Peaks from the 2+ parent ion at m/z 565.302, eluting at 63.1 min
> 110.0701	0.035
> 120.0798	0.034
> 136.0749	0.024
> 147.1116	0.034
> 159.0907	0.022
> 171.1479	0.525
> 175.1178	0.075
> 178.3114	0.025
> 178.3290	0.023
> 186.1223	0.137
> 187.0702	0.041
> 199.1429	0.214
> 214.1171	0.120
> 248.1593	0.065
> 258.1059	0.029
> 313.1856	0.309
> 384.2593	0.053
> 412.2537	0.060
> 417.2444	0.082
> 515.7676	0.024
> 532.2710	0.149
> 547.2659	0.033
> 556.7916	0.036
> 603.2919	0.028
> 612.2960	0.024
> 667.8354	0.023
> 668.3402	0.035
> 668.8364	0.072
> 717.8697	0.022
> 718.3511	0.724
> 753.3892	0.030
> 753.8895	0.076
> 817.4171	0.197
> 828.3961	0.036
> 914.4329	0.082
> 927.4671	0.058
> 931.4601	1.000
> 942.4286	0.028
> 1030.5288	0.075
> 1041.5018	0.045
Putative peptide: VVNVWDLER
Confidence: 99%
Matched intensity: 83%; Bond coverage: 7 of 8; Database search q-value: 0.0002; Measured neutral mass: 1128.589 Da; Order taken from the database: L7-E8
Annotation: 159.09 [imm(W)], 171.15 [a2], 175.12 [y1], 186.12 [internal-VN-CO], 199.14 [b2], 214.12 [internal-VN], 313.19 [b3], 384.26 [a4], 412.25 [b4], 417.24 [y3], 515.77 [y8++], 532.27 [y4], 556.79 [precursor-NH3++], 718.35 [y5], 817.42 [y6], 914.43 [y7-NH3], 931.46 [y7], 1030.53 [y8]

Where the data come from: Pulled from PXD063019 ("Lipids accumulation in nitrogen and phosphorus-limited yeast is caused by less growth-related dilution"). Species listed for the study: Yarrowia lipolytica and Rhodotorula toruloides. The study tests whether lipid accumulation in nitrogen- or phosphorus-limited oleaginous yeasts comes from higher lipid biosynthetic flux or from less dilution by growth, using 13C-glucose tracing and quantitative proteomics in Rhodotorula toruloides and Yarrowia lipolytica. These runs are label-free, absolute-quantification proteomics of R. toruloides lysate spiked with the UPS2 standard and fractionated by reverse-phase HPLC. Digestion of the proteins employed trypsin. Fragmentation: HCD.